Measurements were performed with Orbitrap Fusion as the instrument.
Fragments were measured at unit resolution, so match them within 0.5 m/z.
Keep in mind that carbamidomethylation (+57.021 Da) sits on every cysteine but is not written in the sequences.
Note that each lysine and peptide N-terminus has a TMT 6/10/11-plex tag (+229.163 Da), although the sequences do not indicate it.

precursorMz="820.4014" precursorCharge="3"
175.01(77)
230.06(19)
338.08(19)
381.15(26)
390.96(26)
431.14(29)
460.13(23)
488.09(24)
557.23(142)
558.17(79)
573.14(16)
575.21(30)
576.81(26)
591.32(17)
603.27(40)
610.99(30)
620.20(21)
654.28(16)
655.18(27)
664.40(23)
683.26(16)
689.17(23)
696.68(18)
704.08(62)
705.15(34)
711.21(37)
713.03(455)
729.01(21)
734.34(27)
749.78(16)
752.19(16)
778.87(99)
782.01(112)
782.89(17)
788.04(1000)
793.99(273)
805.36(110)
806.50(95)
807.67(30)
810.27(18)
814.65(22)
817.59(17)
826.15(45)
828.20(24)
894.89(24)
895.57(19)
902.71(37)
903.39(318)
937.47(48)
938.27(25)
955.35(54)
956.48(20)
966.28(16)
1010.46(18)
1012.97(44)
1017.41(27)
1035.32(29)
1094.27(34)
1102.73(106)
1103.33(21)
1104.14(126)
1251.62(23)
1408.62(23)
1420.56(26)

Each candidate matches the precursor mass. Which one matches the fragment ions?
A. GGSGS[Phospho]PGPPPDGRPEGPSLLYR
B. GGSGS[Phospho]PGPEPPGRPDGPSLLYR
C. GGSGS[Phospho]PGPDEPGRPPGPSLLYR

GGSGS[Phospho]PGPEPPGRPDGPSLLYR, option B.

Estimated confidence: 98%
What each peak is:
y1: 175.01
y7: 805.36
y12++: 664.40
y13++: 713.03
y15++: 826.15
y17++: 903.39
b3: 431.14
b4: 488.09
b5: 655.18
b9: 1035.32
b15++: 828.20
b5-H3PO4: 557.23
b6-H3PO4: 654.28
b6-H2O: 734.34
b15-H3PO4++: 778.87
b20-H3PO4++: 1012.97
b21-H3PO4++: 1094.27
parent-H3PO4+++: 788.04
parent-H2O+++: 814.65